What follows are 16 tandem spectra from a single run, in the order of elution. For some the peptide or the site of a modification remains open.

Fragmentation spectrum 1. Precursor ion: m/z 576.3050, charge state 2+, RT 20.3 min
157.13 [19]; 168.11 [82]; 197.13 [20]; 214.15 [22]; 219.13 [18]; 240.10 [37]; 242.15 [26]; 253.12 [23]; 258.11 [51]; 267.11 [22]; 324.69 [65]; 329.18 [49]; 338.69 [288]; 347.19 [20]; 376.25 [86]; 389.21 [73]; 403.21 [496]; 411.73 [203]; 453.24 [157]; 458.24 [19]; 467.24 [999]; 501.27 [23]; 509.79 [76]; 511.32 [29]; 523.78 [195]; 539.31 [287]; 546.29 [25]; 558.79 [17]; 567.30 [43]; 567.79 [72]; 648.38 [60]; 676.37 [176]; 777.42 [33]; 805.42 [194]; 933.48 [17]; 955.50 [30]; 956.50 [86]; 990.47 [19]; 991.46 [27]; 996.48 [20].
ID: [TMTpro]-AYHEQLS (99%)
Molecular formula: C45[13C]7H79N11[15N]2O16 | Precursor neutral mass: 1150.595 Da | Cleavage: one end was not made by the enzyme
Peak labels:
| m/z | ion |
|---|---|
| 219.13 | y2+ |
| 347.19 | y3+ |
| 376.25 | b1+ |
| 539.31 | b2+ |
| 676.37 | b3+ |
| 805.42 | b4+ |
| 403.21 | b4++ |
| 933.48 | b5+ |
| 467.24 | b5++ |
| 523.78 | b6++ |
| 329.18 | y3-H2O+ |
| 458.24 | b5-H2O++ |
| 511.32 | a2+ |
| 648.38 | a3+ |
| 777.42 | a4+ |
| 567.30 | parent-H2O++ |
| 567.79 | parent-NH3++ |
| 214.15 | int QL-CO |
| 240.10 | int EQ-H2O |
| 242.15 | int QL |
| 258.11 | int EQ |
| 267.11 | int HE |

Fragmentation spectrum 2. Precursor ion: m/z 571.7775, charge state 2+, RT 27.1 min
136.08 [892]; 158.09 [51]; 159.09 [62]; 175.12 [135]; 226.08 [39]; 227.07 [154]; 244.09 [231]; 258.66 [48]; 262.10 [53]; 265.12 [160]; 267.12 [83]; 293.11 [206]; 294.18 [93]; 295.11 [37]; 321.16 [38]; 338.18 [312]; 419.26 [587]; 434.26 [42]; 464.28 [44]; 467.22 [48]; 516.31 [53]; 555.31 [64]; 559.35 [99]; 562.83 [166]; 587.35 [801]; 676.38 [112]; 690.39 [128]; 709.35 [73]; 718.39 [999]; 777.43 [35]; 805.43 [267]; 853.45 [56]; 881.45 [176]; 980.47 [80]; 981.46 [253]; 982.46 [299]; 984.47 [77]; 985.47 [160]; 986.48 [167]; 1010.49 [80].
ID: [TMTpro]-NPAMYEN (99%)
Molecular formula: C43[13C]7H76N10[15N]2O16S | Source protein: Cytochrome b-c1 complex subunit 8 (Uqcrq, Q9CQ69) | Precursor neutral mass: 1141.540 Da | Cleavage: one end was not made by the enzyme
Peak labels:
| m/z | ion |
|---|---|
| 262.10 | y2+ |
| 419.26 | b1+ |
| 516.31 | b2+ |
| 587.35 | b3+ |
| 718.39 | b4+ |
| 881.45 | b5+ |
| 1010.49 | b6+ |
| 244.09 | y2-H2O+ |
| 559.35 | a3+ |
| 690.39 | a4+ |
| 853.45 | a5+ |
| 265.12 | int YE-CO |
| 267.12 | int MY-CO |
| 293.11 | int YE |
| 295.11 | int MY |
| 136.08 | immonium Y |

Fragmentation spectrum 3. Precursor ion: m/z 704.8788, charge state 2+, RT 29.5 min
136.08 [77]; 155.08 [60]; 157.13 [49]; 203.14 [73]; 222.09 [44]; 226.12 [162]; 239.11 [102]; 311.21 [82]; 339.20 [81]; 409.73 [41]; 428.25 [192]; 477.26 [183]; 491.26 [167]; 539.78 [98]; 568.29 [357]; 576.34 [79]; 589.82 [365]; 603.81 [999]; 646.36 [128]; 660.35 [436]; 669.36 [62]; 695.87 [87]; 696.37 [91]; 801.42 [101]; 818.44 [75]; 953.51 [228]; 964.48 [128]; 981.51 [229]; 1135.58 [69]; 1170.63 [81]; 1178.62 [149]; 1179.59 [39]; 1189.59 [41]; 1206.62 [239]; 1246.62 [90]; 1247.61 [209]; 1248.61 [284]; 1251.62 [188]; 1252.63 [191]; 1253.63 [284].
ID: [TMTpro]-RDQNYPGAIA (99%)
Molecular formula: C55[13C]7H98N16[15N]2O19 | Source protein: Protease 1 (P15636) | Precursor neutral mass: 1407.743 Da | Cleavage: one end was not made by the enzyme
Peak labels:
| m/z | ion |
|---|---|
| 203.14 | y2+ |
| 428.25 | y5+ |
| 576.34 | b2+ |
| 818.44 | b4+ |
| 981.51 | b5+ |
| 491.26 | b5++ |
| 539.78 | b6++ |
| 1135.58 | b7+ |
| 568.29 | b7++ |
| 1206.62 | b8+ |
| 603.81 | b8++ |
| 660.35 | b9++ |
| 801.42 | b4-NH3+ |
| 964.48 | b5-NH3+ |
| 1189.59 | b8-NH3+ |
| 953.51 | a5+ |
| 1178.62 | a8+ |
| 695.87 | parent-H2O++ |
| 696.37 | parent-NH3++ |
| 155.08 | int PG |
| 226.12 | int PGA |
| 339.20 | int PGAI |
| 136.08 | immonium Y |

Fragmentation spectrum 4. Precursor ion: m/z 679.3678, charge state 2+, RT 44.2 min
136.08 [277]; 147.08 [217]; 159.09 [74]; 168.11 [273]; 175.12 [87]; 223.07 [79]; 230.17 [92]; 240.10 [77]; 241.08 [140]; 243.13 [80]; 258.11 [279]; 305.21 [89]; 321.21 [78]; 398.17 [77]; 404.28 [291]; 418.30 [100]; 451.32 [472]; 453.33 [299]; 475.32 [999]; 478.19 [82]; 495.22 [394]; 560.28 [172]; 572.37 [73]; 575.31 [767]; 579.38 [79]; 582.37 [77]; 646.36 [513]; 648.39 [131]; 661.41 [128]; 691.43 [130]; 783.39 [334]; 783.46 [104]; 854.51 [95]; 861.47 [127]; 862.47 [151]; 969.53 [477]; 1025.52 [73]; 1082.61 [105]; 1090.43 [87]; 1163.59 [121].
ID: [TMTpro]-VAPPNADLEQ (99%)
Molecular formula: C53[13C]7H97N13[15N]2O20 | Source protein: Mitochondrial fission factor (Mff, Q6PCP5) | Precursor neutral mass: 1356.721 Da | Cleavage: one end was not made by the enzyme
Peak labels:
| m/z | ion |
|---|---|
| 147.08 | y1+ |
| 404.28 | b1+ |
| 475.32 | b2+ |
| 572.37 | b3+ |
| 783.46 | b5+ |
| 854.51 | b6+ |
| 969.53 | b7+ |
| 1082.61 | b8+ |
| 258.11 | y2-H2O+ |
| 398.17 | int PNAD |
| 495.22 | int PPNAD |
| 305.21 | whole tag |

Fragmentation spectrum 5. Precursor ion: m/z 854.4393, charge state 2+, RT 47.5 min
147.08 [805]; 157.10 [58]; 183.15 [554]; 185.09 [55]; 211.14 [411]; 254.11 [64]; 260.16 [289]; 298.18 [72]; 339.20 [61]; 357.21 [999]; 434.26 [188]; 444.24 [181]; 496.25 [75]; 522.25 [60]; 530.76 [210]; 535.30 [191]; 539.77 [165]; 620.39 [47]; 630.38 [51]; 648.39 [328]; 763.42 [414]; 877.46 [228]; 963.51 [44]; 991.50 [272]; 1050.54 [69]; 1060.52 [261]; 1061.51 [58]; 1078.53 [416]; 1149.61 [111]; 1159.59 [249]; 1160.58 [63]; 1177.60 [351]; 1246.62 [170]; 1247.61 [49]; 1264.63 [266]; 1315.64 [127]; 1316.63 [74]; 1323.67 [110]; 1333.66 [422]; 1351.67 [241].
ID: [TMTpro]-ETIDNNSVSSPLQ (99%)
Molecular formula: C65[13C]7H119N17[15N]2O28 | Source protein: Eukaryotic translation initiation factor 3 subunit E (Eif3e, P60229) | Precursor neutral mass: 1706.864 Da | Cleavage: one end was not made by the enzyme
Peak labels:
| m/z | ion |
|---|---|
| 147.08 | y1+ |
| 260.16 | y2+ |
| 357.21 | y3+ |
| 444.24 | y4+ |
| 434.26 | b1+ |
| 535.30 | b2+ |
| 648.39 | b3+ |
| 763.42 | b4+ |
| 877.46 | b5+ |
| 991.50 | b6+ |
| 1078.53 | b7+ |
| 1177.60 | b8+ |
| 1264.63 | b9+ |
| 1351.67 | b10+ |
| 339.20 | y3-H2O+ |
| 630.38 | b3-H2O+ |
| 1060.52 | b7-H2O+ |
| 1061.51 | b7-NH3+ |
| 1159.59 | b8-H2O+ |
| 1160.58 | b8-NH3+ |
| 1246.62 | b9-H2O+ |
| 1247.61 | b9-NH3+ |
| 1333.66 | b10-H2O+ |
| 620.39 | a3+ |
| 963.51 | a6+ |
| 1050.54 | a7+ |
| 1149.61 | a8+ |
| 1323.67 | a10+ |
| 157.10 | int SP-CO |
| 183.15 | int PL-CO |
| 185.09 | int SP |
| 211.14 | int PL |
| 298.18 | int SPL |

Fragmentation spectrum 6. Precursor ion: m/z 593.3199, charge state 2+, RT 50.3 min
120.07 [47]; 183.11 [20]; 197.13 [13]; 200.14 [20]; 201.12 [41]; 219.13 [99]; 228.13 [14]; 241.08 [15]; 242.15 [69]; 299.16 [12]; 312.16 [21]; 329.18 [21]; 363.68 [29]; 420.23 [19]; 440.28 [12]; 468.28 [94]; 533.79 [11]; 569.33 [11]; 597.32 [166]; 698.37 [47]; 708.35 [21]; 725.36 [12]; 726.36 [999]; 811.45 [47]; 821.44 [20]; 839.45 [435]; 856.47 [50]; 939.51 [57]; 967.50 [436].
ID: [TMTpro]-YEELQVT (99%)
Molecular formula: C47[13C]7H85N9[15N]2O18 | Precursor neutral mass: 1184.625 Da | Cleavage: one end was not made by the enzyme
Peak labels:
| m/z | ion |
|---|---|
| 120.07 | y1+ |
| 219.13 | y2+ |
| 468.28 | b1+ |
| 597.32 | b2+ |
| 726.36 | b3+ |
| 839.45 | b4+ |
| 967.50 | b5+ |
| 201.12 | y2-H2O+ |
| 329.18 | y3-H2O+ |
| 708.35 | b3-H2O+ |
| 821.44 | b4-H2O+ |
| 440.28 | a1+ |
| 569.33 | a2+ |
| 698.37 | a3+ |
| 811.45 | a4+ |
| 939.51 | a5+ |
| 200.14 | int QV-CO |
| 228.13 | int QV |
| 242.15 | int LQ |

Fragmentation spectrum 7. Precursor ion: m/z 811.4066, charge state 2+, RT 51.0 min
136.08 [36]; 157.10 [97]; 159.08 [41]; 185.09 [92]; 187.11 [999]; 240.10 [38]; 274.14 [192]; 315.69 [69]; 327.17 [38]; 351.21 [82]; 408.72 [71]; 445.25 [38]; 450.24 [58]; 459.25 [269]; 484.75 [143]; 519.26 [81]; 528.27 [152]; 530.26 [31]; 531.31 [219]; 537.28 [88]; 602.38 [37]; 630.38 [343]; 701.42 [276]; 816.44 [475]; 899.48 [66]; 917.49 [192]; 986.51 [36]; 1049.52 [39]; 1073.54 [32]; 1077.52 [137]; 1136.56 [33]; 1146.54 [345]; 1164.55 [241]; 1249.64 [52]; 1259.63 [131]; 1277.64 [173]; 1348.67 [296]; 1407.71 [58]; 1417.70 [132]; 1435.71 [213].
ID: [TMTpro]-PEVADTC[Carbamidomethyl]SLASPA (99%)
Molecular formula: C62[13C]7H113N15[15N]2O25S | Source protein: Leukotriene A-4 hydrolase (Lta4h, P24527) | Precursor neutral mass: 1620.799 Da | Cleavage: one end was not made by the enzyme
Peak labels:
| m/z | ion |
|---|---|
| 187.11 | y2+ |
| 274.14 | y3+ |
| 531.31 | b2+ |
| 630.38 | b3+ |
| 701.42 | b4+ |
| 816.44 | b5+ |
| 917.49 | b6+ |
| 1077.52 | b7+ |
| 1164.55 | b8+ |
| 1277.64 | b9+ |
| 1348.67 | b10+ |
| 1435.71 | b11+ |
| 327.17 | y4-H2O+ |
| 899.48 | b6-H2O+ |
| 1146.54 | b8-H2O+ |
| 1259.63 | b9-H2O+ |
| 1417.70 | b11-H2O+ |
| 602.38 | a3+ |
| 1049.52 | a7+ |
| 1136.56 | a8+ |
| 1249.64 | a9+ |
| 1407.71 | a11+ |
| 157.10 | int SP-CO |
| 159.08 | int AS |
| 185.09 | int SP |

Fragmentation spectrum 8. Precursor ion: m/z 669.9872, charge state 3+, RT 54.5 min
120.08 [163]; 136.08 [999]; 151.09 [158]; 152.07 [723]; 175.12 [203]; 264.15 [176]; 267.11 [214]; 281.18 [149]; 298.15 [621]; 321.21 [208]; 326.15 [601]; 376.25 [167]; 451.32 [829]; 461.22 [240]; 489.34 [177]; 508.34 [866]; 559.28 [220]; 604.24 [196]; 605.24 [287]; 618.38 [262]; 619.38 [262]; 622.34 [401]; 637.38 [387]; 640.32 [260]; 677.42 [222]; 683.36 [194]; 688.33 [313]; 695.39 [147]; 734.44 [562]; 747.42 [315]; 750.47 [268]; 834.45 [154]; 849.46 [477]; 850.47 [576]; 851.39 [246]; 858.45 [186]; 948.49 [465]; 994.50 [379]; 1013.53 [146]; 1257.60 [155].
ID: [TMTpro]-STELGSDYYELSDS[Dehydrated]R (15%) / [TMTpro]-STELGSDYYELS[Dehydrated]DSR (15%) / [TMTpro]-STELGSDYYELSD[Dehydrated]SR (10%)
Too few site-determining ions to place the modification firmly.
Precursor neutral mass: 2006.940 Da
Peak labels for the first candidate:
| m/z | ion |
|---|---|
| 175.12 | y1+ |
| 559.28 | y5+ |
| 688.33 | y6+ |
| 851.39 | y7+ |
| 622.34 | b3+ |
| 994.50 | b7+ |
| 136.08 | immonium Y |

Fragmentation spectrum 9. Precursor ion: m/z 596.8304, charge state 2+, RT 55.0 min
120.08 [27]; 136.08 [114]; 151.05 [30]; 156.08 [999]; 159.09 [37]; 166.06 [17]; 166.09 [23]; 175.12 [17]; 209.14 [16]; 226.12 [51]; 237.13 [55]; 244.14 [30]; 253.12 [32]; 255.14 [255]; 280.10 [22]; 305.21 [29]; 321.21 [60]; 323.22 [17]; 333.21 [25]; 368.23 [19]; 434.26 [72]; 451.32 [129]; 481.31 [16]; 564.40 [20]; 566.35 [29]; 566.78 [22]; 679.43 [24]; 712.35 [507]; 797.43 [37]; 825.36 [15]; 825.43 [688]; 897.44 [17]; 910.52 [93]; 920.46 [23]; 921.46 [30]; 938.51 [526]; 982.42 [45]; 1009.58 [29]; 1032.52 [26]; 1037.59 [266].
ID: [TMTpro]-EYDLIVH (98%)
Molecular formula: C49[13C]7H86N10[15N]2O16 | Source protein: Vacuolar protein sorting-associated protein 26A (Vps26a, P40336) | Precursor neutral mass: 1191.646 Da | Cleavage: one end was not made by the enzyme
Peak labels:
| m/z | ion |
|---|---|
| 156.08 | y1+ |
| 255.14 | y2+ |
| 368.23 | y3+ |
| 481.31 | y4+ |
| 434.26 | b1+ |
| 712.35 | b3+ |
| 825.43 | b4+ |
| 938.51 | b5+ |
| 1037.59 | b6+ |
| 237.13 | y2-H2O+ |
| 797.43 | a4+ |
| 910.52 | a5+ |
| 1009.58 | a6+ |
| 136.08 | immonium Y |
| 305.21 | whole tag |

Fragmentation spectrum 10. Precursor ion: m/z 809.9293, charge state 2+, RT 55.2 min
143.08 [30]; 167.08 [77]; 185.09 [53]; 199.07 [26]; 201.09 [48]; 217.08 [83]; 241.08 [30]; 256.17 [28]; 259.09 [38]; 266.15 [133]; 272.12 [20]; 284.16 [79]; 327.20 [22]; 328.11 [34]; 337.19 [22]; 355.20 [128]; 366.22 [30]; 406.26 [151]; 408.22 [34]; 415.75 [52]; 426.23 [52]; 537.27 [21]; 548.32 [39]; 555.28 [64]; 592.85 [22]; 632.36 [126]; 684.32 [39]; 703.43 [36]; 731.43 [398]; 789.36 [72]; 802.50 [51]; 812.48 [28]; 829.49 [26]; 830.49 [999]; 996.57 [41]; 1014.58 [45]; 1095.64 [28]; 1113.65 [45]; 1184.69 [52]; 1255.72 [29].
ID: [TMTpro]-TPEVVPSVAAEES (99%)
Molecular formula: C64[13C]7H116N14[15N]2O26 | Source protein: Ankyrin-2 (Ank2, Q8C8R3) | Precursor neutral mass: 1617.844 Da | Cleavage: one end was not made by the enzyme
Peak labels:
| m/z | ion |
|---|---|
| 789.36 | y8+ |
| 406.26 | b1+ |
| 632.36 | b3+ |
| 731.43 | b4+ |
| 830.49 | b5+ |
| 1014.58 | b7+ |
| 1113.65 | b8+ |
| 1184.69 | b9+ |
| 1255.72 | b10+ |
| 217.08 | y2-H2O+ |
| 812.48 | b5-H2O+ |
| 996.57 | b7-H2O+ |
| 1095.64 | b8-H2O+ |
| 703.43 | a4+ |
| 802.50 | a5+ |
| 143.08 | int AA |
| 167.08 | int PS-H2O |
| 185.09 | int PS |
| 201.09 | int AE |
| 241.08 | int EE-H2O |
| 259.09 | int EE |
| 266.15 | int VPS-H2O |
| 272.12 | int AAE |
| 284.16 | int VPS |
| 355.20 | int PSVA |
| 426.23 | int PSVAA |
| 555.28 | int PSVAAE |

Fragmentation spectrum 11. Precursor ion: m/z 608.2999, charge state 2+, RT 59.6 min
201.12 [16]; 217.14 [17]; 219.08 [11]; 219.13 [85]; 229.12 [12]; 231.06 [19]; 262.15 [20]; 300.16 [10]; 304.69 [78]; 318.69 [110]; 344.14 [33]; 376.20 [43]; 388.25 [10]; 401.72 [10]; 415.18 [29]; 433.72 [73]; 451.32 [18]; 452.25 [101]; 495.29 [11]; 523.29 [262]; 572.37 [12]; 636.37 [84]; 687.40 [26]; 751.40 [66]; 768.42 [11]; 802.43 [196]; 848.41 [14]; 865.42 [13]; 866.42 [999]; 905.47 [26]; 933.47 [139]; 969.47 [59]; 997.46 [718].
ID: [TMTpro]-M[Oxidation]ALDDMIS (99%)
Molecular formula: C44[13C]7H87N9[15N]2O18S2 | Source protein: T-complex protein 1 subunit gamma (Cct3, P80318) | Precursor neutral mass: 1214.585 Da | Cleavage: one end was not made by the enzyme
Peak labels:
| m/z | ion |
|---|---|
| 219.13 | y2+ |
| 452.25 | b1+ |
| 523.29 | b2+ |
| 636.37 | b3+ |
| 751.40 | b4+ |
| 866.42 | b5+ |
| 997.46 | b6+ |
| 201.12 | y2-H2O+ |
| 572.37 | b3-CH4SO+ |
| 687.40 | b4-CH4SO+ |
| 802.43 | b5-CH4SO+ |
| 848.41 | b5-H2O+ |
| 933.47 | b6-CH4SO+ |
| 495.29 | a2+ |
| 969.47 | a6+ |
| 229.12 | int LD |
| 231.06 | int DD |
| 300.16 | int ALD |
| 344.14 | int LDD |
| 415.18 | int ALDD |

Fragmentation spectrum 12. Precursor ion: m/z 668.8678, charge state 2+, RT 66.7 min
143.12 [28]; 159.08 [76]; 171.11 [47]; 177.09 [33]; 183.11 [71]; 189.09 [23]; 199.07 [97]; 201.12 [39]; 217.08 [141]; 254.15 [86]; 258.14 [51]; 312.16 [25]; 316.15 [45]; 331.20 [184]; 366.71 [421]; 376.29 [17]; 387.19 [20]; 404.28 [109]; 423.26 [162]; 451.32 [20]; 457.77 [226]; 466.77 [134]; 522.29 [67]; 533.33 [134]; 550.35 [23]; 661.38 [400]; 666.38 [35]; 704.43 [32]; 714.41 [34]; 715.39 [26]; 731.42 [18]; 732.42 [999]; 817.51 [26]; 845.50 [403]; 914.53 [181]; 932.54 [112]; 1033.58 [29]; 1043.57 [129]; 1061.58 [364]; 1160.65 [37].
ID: [TMTpro]-VEQALSEVAS (99%)
Molecular formula: C51[13C]7H98N12[15N]2O21 | Source protein: Tetratricopeptide repeat protein 7B (Ttc7b, E9Q6P5) | Precursor neutral mass: 1335.721 Da | Cleavage: one end was not made by the enzyme
Peak labels:
| m/z | ion |
|---|---|
| 177.09 | y2+ |
| 404.28 | b1+ |
| 533.33 | b2+ |
| 661.38 | b3+ |
| 732.42 | b4+ |
| 845.50 | b5+ |
| 932.54 | b6+ |
| 1061.58 | b7+ |
| 1160.65 | b8+ |
| 159.08 | y2-H2O+ |
| 258.14 | y3-H2O+ |
| 387.19 | y4-H2O+ |
| 714.41 | b4-H2O+ |
| 715.39 | b4-NH3+ |
| 914.53 | b6-H2O+ |
| 1043.57 | b7-H2O+ |
| 376.29 | a1+ |
| 704.43 | a4+ |
| 817.51 | a5+ |
| 1033.58 | a7+ |
| 143.12 | int VA-CO |
| 171.11 | int VA |
| 183.11 | int LS-H2O |
| 189.09 | int SE-CO |
| 199.07 | int SE-H2O |
| 201.12 | int LS |
| 217.08 | int SE |
| 316.15 | int SEV |

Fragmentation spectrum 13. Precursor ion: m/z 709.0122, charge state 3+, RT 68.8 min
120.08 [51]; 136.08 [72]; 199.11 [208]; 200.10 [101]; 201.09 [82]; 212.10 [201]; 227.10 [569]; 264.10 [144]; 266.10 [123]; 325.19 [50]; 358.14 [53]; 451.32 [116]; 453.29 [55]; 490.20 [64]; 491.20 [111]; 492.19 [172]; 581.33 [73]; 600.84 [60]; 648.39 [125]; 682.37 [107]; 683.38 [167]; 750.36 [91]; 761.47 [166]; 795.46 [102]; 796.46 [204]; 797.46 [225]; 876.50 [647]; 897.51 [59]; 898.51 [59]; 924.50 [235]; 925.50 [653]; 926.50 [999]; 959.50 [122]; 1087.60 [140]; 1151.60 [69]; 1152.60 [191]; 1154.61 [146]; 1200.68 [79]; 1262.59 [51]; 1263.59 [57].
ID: [TMTpro]-DENSIN[Deamidated]GMPNMTVELR (50%)
Precursor neutral mass: 2124.015 Da
Peak labels:
| m/z | ion |
|---|---|
| 959.50 | y8+ |
| 1262.59 | y11+ |
| 750.36 | b4+ |
| 1263.59 | b9+ |

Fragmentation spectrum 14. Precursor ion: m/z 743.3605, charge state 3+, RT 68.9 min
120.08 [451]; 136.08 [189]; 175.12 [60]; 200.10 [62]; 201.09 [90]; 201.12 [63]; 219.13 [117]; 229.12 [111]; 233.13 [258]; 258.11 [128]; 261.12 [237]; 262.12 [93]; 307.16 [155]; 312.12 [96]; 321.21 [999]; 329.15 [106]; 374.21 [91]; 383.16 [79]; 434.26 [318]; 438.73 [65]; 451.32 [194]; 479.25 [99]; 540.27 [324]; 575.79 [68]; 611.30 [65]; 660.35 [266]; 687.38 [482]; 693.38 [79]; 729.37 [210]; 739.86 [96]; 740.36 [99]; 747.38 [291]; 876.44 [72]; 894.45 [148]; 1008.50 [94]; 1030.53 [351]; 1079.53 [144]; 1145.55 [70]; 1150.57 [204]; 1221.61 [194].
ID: [TMTpro]-EPESFNAAAQEAEAPYIS (99%)
Molecular formula: C92[13C]7H147N21[15N]2O35 | Source protein: Reticulon-4 (Rtn4, Q99P72) | Precursor neutral mass: 2227.060 Da | Cleavage: one end was not made by the enzyme
Peak labels:
| m/z | ion |
|---|---|
| 219.13 | y2+ |
| 479.25 | y4+ |
| 434.26 | b1+ |
| 660.35 | b3+ |
| 747.38 | b4+ |
| 894.45 | b5+ |
| 1008.50 | b6+ |
| 1079.53 | b7+ |
| 1150.57 | b8+ |
| 1221.61 | b9+ |
| 201.12 | y2-H2O+ |
| 729.37 | b4-H2O+ |
| 876.44 | b5-H2O+ |
| 329.15 | int AQE |
| 374.21 | int PYI |
| 120.08 | immonium F |
| 136.08 | immonium Y |

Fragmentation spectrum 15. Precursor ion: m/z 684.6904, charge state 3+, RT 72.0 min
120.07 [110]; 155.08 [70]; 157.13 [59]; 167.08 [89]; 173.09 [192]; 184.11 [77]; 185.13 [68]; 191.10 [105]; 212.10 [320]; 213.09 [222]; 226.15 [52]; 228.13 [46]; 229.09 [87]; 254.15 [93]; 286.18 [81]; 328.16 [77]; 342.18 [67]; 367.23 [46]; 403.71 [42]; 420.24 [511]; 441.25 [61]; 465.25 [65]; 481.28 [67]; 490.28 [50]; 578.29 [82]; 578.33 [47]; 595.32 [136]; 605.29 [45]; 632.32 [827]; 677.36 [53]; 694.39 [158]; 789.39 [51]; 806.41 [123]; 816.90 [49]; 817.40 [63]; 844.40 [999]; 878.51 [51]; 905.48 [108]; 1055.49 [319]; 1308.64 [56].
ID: [TMTpro]-DPDPDPNPGVINNVLAT (90%)
Molecular formula: C83[13C]7H143N21[15N]2O31 | Source protein: Serine/threonine-protein kinase mTOR (Mtor, Q9JLN9) | Precursor neutral mass: 2051.049 Da | Cleavage: one end was not made by the enzyme
Peak labels:
| m/z | ion |
|---|---|
| 120.07 | y1+ |
| 191.10 | y2+ |
| 420.24 | b1+ |
| 632.32 | b3+ |
| 844.40 | b5+ |
| 1055.49 | b7+ |
| 1308.64 | b10+ |
| 173.09 | y2-H2O+ |
| 286.18 | y3-H2O+ |
| 155.08 | int PG |
| 157.13 | int LA-CO |
| 184.11 | int PN-CO |
| 185.13 | int LA |
| 212.10 | int PN |
| 213.09 | int PD |
| 228.13 | int IN |
| 229.09 | int NN |
| 254.15 | int PGV |
| 328.16 | int NNV |
| 342.18 | int INN |
| 367.23 | int PGVI |
| 441.25 | int VINN |
| 465.25 | int PNPGV |
| 481.28 | int PGVIN |
| 578.33 | int PNPGVI |
| 595.32 | int PGVINN |

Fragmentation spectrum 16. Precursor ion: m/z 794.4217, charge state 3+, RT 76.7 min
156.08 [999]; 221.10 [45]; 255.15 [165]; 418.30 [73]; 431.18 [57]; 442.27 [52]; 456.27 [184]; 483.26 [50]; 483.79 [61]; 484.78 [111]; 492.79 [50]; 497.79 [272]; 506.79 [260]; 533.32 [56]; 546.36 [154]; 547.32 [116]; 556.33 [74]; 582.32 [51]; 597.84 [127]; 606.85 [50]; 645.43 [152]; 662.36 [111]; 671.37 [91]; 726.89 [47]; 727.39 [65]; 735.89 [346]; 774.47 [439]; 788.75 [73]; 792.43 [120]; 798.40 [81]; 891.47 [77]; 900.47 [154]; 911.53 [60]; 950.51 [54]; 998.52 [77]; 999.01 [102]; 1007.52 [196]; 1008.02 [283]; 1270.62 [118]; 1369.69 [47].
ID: [TMTpro]-LQVEHTVTEEITDVDLVH (99%)
Molecular formula: C98[13C]7H170N24[15N]2O36 | Precursor neutral mass: 2380.243 Da | Cleavage: one end was not made by the enzyme
Peak labels:
| m/z | ion |
|---|---|
| 156.08 | y1+ |
| 255.15 | y2+ |
| 483.26 | y4+ |
| 582.32 | y5+ |
| 798.40 | y7+ |
| 1270.62 | y11+ |
| 1369.69 | y12+ |
| 418.30 | b1+ |
| 546.36 | b2+ |
| 645.43 | b3+ |
| 774.47 | b4+ |
| 911.53 | b5+ |
| 456.27 | b5++ |
| 506.79 | b6++ |
| 556.33 | b7++ |
| 606.85 | b8++ |
| 671.37 | b9++ |
| 735.89 | b10++ |
| 792.43 | b11++ |
| 900.47 | b13++ |
| 1007.52 | b15++ |
| 497.79 | b6-H2O++ |
| 547.32 | b7-H2O++ |
| 597.84 | b8-H2O++ |
| 662.36 | b9-H2O++ |
| 726.89 | b10-H2O++ |
| 891.47 | b13-H2O++ |
| 998.52 | b15-H2O++ |
| 999.01 | b15-NH3++ |
| 788.75 | parent-NH3+++ |
| 431.18 | int TDVD |
| 727.39 | b10-H2O++ isotope |
| 1008.02 | b15++ isotope |

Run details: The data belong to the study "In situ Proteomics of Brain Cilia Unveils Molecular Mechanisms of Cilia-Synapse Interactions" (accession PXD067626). The specimen is from Mus musculus. The sample: extract: streptavidin-enriched biotinylated proteins; fraction: fraction 2. Protein digestion was performed with trypsin. These are HCD spectra.